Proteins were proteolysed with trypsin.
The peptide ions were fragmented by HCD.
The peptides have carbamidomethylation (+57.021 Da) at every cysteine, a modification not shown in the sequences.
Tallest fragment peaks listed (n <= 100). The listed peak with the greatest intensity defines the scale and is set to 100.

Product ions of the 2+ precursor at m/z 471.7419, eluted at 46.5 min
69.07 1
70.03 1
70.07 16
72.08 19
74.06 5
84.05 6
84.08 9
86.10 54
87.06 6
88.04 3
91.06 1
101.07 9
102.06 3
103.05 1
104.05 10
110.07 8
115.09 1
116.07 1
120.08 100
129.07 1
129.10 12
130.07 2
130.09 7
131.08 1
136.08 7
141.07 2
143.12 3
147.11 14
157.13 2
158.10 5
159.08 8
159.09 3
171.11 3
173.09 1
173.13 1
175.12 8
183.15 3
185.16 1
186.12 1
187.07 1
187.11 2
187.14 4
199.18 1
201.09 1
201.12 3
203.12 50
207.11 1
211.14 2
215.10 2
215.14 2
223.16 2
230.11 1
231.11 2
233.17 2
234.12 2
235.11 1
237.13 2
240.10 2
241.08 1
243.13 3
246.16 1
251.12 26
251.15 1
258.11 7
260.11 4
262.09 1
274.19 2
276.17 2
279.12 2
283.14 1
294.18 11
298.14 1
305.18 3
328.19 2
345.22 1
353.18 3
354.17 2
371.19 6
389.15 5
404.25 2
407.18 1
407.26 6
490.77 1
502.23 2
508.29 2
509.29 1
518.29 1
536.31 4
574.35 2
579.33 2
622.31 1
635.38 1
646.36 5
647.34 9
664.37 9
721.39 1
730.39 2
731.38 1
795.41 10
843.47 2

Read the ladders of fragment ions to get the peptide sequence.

Converting the precursor at m/z 471.7419 (2+) to neutral mass gives 941.469 Da.

y-ion ladder, read starting at the C-terminus, from H2O plus a proton (19.018):
y1 147.11: +128.09 = K
y2 294.18: +147.07 = F
y3 407.26: +113.08 = L/I
y4 536.31: +129.05 = E
y5 664.37: +128.06 = Q
y6 795.41: +131.04 = M
From the last y ion to the whole peptide (MH+): 147.07 = F

b ions: N-terminus first, starting mass one proton (1.007):
b2 279.12: +278.11 = maybe F + M; order not shown
b3 407.18: +128.06 = Q

The matching sequence is FMQELFK, which has a calculated mass of 941.468 Da. The ladders do not distinguish L from I.

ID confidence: 0.99
Peak assignments: {"F immonium": 120.08, "L/I immonium": 86.10, "a2": 251.12, "y1": 147.11, "y1-H2O": 129.10, "y2": 294.18, "M immonium": 104.05, "y6": 795.41, "K-NH3 immonium": 84.08, "y5": 664.37, "y5-NH3": 647.34, "Q immonium": 101.07, "y1-NH3": 130.09, "internal-QE": 258.11, "y3": 407.26, "E-H2O immonium": 84.05, "internal-QEL": 371.19, "internal-MQE": 389.15, "y5-H2O": 646.36, "y4": 536.31, "internal-MQ": 260.11, "E immonium": 102.06, "internal-QEL-H2O": 353.18, "internal-EL": 243.13, "internal-QE-H2O": 240.10, "y2-H2O": 276.17, "internal-EL-CO": 215.14, "b2": 279.12, "internal-MQEL": 502.23, "y4-H2O": 518.29, "internal-QE-CO": 230.11, "b3": 407.18}